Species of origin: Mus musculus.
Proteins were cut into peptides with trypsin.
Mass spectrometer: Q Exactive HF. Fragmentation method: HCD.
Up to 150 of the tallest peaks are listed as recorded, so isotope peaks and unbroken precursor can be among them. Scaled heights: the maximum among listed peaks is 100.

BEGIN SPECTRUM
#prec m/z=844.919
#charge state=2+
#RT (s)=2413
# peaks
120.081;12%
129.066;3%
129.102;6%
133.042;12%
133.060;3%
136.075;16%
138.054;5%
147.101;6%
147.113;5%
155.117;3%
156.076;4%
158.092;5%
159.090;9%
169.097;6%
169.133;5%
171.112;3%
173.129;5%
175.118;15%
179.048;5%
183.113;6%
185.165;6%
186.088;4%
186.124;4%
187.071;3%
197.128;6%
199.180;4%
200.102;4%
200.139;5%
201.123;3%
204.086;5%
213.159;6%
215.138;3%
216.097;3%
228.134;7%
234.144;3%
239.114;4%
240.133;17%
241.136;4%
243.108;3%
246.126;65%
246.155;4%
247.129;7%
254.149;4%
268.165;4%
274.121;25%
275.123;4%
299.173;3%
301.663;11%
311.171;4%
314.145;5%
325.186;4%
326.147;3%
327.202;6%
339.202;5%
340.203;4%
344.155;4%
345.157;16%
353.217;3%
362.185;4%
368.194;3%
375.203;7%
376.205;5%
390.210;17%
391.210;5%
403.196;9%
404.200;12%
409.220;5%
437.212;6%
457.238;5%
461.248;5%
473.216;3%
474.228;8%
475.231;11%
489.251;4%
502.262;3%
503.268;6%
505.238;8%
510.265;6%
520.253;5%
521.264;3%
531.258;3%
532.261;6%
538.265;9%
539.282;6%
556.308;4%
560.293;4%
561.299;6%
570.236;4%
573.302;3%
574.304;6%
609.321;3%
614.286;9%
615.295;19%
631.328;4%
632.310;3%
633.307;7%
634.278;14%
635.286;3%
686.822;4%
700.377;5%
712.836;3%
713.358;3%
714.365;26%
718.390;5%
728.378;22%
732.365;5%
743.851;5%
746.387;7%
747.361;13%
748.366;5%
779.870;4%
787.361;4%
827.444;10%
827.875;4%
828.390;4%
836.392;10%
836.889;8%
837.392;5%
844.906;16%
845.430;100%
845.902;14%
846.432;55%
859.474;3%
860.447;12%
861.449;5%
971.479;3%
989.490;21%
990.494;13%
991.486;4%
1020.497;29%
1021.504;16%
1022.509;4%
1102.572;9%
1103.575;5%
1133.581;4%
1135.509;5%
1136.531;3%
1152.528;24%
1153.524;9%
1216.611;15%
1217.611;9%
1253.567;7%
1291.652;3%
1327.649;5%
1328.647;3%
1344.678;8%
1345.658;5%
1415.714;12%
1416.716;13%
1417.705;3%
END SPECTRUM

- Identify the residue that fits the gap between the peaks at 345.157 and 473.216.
  They sit 128.059 apart, and that matches glutamine (Q) (residue mass 128.059).

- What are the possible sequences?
  C[Carbamidomethyl]IAQNIELIEDSQR (confidence 0.99)

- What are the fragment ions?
  175.118: y(1); 390.210: y(3); 505.238: y(4); 634.278: y(5); 747.361: y(6); 860.447: y(7); 989.490: y(8); 1102.572: y(9); 1216.611: y(10); 1344.678: y(11); 1415.714: y(12); 274.121: b(2); 345.157: b(3); 473.216: b(4); 158.092: y(1)-NH3; 971.479: y(8)-H2O; 1327.649: y(11)-NH3; 570.236: b(5)-NH3; 133.042: a(1); 246.126: a(2); 836.392: precursor-NH3++; 314.145: AQN internal; 247.129: a(2) 13C; 275.123: b(2) 13C; 391.210: y(3) 13C; 635.286: y(5) 13C; 748.366: y(6) 13C; 836.889: precursor-NH3++ 13C; 837.392: precursor-NH3++ 13C2; 861.449: y(7) 13C; 990.494: y(8) 13C; 1103.575: y(9) 13C; 1217.611: y(10) 13C; 1328.647: y(11)-NH3 13C; 1416.716: y(12) 13C

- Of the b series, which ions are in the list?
  b2, b3 and b4.

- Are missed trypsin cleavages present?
  None.